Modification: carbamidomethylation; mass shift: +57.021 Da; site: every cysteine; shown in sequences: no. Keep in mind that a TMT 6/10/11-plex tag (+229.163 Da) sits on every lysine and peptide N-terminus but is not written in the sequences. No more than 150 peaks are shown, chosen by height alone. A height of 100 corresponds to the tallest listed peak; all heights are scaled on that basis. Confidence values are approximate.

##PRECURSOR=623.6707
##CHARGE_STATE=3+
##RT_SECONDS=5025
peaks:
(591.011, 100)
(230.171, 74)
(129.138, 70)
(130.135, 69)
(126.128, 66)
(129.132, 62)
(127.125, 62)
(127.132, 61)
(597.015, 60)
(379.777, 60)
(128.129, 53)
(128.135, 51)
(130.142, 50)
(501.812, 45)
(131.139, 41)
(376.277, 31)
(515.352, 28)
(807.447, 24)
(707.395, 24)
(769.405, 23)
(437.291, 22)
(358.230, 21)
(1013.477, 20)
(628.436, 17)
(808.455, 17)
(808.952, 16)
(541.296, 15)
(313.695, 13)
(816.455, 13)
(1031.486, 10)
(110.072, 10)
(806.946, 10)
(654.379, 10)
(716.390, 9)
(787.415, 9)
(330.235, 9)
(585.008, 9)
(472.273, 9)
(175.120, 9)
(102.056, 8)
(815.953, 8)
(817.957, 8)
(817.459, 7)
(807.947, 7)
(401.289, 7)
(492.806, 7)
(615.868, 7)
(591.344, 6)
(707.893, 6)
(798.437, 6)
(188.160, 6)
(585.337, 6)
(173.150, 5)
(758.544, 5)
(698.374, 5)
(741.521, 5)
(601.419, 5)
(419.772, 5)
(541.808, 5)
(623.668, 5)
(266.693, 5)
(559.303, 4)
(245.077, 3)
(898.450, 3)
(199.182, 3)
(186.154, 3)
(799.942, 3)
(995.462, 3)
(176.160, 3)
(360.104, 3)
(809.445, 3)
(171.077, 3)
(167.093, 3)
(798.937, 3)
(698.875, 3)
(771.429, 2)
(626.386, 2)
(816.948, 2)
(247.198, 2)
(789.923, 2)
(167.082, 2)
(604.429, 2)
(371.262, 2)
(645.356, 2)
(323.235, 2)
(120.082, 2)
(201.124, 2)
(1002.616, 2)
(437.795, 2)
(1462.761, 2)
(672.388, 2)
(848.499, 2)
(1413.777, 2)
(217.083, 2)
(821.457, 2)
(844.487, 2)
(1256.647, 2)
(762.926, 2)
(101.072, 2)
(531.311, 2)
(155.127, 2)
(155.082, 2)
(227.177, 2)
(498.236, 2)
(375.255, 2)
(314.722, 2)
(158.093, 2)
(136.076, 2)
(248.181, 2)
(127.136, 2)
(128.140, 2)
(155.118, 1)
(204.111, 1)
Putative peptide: QNS[Phospho]LDEDLIRK
Certainty: 0.99
Other candidates: none found
Modified residues: phosphorylation on S3
Precursor mass error: +4.9 ppm
From protein: Ubiquitin-like modifier-activating enzyme 1 (Uba1, Q02053)
Organism: Mus musculus
Observed mass: 1867.990 Da
Order taken from the database: L4-D5
Identified fragments: y1 +K = 376.277, y2^2+ +R = 266.693, y3^2+ +I = 323.235, y4 +L = 758.544, y4^2+ = 379.777, y5^2+ +D = 437.291, y6 +E = 1002.616, y6^2+ = 501.812, y8^2+ +LD = 615.868, b1 +Q = 358.230, b2 +N = 472.273, y2-NH3 = 515.352, y3-NH3 = 628.436, y3-NH3^2+ = 314.722, y4-NH3 = 741.521, y4-NH3^2+ = 371.262, y6-H2O^2+ = 492.806, y10-H3PO4^2+ = 707.395, b3-H3PO4 = 541.296, b4-H3PO4 = 654.379, b5-H3PO4 = 769.405, b6-H3PO4 = 898.450, b7-H3PO4 = 1013.477, b10-H3PO4^2+ = 698.374, a1 = 330.235, parent-H3PO4^3+ = 591.011, parent^3+ = 623.668, internal LI-CO = 199.182, internal DE-CO = 217.083, internal LI = 227.177, internal DE = 245.077, internal DED = 360.104, immonium Q = 101.072, immonium E = 102.056, whole tag = 230.171, reporter ion = 126.128, reporter ion = 127.125, reporter ion = 127.132, reporter ion = 127.136, reporter ion = 128.129, reporter ion = 128.135, reporter ion = 128.140, reporter ion = 129.132, reporter ion = 129.138, reporter ion = 130.135, reporter ion = 130.142, reporter ion = 131.139, y5^2+ isotope = 437.795, parent-H3PO4^3+ isotope = 591.344, b10-H3PO4^2+ isotope = 698.875, y10-H3PO4^2+ isotope = 707.893

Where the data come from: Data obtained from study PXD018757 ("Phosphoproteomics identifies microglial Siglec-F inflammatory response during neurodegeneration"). This sample is of Mus musculus origin. Sample details: method: TMT labelled, phosphopeptide enrichment, LC-MS/MS. Digestion: trypsin. The fragmentation method was HCD.